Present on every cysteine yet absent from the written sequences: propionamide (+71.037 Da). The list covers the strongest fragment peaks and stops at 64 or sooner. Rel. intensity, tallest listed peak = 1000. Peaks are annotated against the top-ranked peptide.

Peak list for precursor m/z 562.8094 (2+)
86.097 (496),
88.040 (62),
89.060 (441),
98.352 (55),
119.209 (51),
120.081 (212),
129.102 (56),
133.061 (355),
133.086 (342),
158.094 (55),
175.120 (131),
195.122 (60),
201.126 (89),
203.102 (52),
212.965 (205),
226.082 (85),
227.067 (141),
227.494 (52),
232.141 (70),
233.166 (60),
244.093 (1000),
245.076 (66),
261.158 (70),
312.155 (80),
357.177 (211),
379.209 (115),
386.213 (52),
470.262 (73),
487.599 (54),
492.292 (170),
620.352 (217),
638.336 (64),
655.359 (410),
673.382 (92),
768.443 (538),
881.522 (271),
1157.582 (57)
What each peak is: 175.120 [y1 +R], 232.141 [y2 +G], 379.209 [y3 +F], 492.292 [y4 +L], 655.359 [y5 +Y], 768.443 [y6 +L], 881.522 [y7 +I], 244.093 [b2 +DQ], 357.177 [b3 +I], 470.262 [b4 +L], 158.094 [y1-NH3], 638.336 [y5-NH3], 226.082 [b2-H2O], 227.067 [b2-NH3], 88.040 [a1], 233.166 [int LF-CO], 261.158 [int LF], 86.097 [immonium L/I], 120.081 [immonium F]
Call: DQILYLFGR
How sure: near certain, 99%
Lower-ranked matches: none
Mods: none | Chemical formula: C53H81N13O14 | Theoretical neutral mass: 1123.6026 Da | Mass error: +1.5 ppm | Explained intensity: 64% | Bonds covered: 7 of 8 | Protein: Testis expressed 2 (TEX2, F1MJA6) | Organism: Bos taurus | Precursor neutral mass: 1123.604 Da

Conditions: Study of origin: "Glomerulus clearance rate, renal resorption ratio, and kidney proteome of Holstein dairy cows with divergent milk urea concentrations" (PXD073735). Origin (species): Bos taurus. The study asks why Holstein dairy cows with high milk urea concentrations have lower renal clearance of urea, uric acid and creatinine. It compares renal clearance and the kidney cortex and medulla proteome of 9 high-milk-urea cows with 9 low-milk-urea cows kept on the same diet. Conditions of this sample: strain: German Holstein; material: kidney cortex and medulla; medium: total mixed ration, 15% crude protein. The digest was prepared with trypsin. Which instrument? Q Exactive HF.